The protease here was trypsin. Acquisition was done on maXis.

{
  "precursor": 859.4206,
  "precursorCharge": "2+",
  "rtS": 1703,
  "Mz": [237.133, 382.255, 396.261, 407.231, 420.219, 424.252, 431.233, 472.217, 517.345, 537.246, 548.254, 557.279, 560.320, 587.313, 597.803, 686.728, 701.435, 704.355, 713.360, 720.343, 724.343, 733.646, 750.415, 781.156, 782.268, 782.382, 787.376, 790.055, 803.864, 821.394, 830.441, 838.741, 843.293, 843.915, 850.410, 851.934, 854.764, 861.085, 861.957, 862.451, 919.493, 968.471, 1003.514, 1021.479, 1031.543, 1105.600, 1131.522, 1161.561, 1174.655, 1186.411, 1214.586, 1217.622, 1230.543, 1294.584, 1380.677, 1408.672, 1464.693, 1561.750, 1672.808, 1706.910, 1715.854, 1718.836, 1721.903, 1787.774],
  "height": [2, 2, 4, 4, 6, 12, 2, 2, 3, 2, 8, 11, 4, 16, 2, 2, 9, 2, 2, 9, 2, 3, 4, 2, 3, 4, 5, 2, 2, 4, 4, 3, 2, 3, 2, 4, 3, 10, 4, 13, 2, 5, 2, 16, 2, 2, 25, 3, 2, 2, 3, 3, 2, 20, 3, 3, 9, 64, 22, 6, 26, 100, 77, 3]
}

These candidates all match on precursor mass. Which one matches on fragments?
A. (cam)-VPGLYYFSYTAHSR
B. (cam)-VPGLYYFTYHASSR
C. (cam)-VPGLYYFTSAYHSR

Candidate B.

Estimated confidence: 0.85
Assignments: 420.219 y4; 557.279 y5 +H; 720.343 y6 +Y; 821.394 y7 +T; 968.471 y8 +F; 1131.522 y9 +Y; 1294.584 y10 +Y; 1464.693 y12 +GL; 1561.750 y13 +P; 424.252 b4; 587.313 b5 +Y; 1161.561 b9; 724.343 y12-NH3^2; 396.261 a4; 850.410 precursor-H2O^2